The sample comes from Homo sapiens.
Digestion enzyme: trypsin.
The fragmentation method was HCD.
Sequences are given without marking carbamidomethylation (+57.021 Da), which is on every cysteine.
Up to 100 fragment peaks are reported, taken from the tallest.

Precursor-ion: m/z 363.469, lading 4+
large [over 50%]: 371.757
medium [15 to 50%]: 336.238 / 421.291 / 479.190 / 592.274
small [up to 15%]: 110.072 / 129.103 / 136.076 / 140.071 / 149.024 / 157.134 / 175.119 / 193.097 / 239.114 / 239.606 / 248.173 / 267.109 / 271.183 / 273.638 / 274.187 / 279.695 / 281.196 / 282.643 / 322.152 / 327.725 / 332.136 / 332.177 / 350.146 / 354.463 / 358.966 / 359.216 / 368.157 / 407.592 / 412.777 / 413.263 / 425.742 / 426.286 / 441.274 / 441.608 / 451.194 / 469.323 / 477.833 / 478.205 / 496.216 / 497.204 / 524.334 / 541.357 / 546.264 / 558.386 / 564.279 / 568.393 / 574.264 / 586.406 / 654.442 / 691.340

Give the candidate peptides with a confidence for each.
* ETHEIVALKRVR (0.99)

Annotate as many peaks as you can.
- y6²⁺, 371.76
- b4-H2O, 479.19
- y7²⁺, 421.29
- b5-H2O, 592.27
- y5²⁺, 336.24
- b3-H2O, 350.15
- precursor-H2O⁴⁺ isotope, 359.22
- y10³⁺, 407.59
- precursor-H2O⁴⁺, 358.97
- y1, 175.12
- y4-NH3, 541.36
- y4²⁺, 279.70
- imm. H, 110.07
- y6³⁺, 248.17
- y3-NH3, 413.26
- y5-NH3²⁺, 327.73
- y8²⁺, 477.83
- b6-H2O, 691.34
- b4, 497.20
- y11³⁺ isotope, 441.61
- y11³⁺, 441.27
- y2, 274.19
- y7-NH3²⁺, 412.78
- b3, 368.16
- y4, 558.39
- internal TH, 239.11
- y4-NH3²⁺, 271.18
- y7³⁺, 281.20
- y5-NH3, 654.44
- y8-NH3²⁺, 469.32
- internal HE, 267.11

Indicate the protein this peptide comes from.
Cyclin-dependent kinase 5 (CDK5, Q00535), residues 25 to 36.

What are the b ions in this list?
b3 and b4.

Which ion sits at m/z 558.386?
m/z 558.386 represents y4, namely the last 4 residues (KRVR), charge 1+.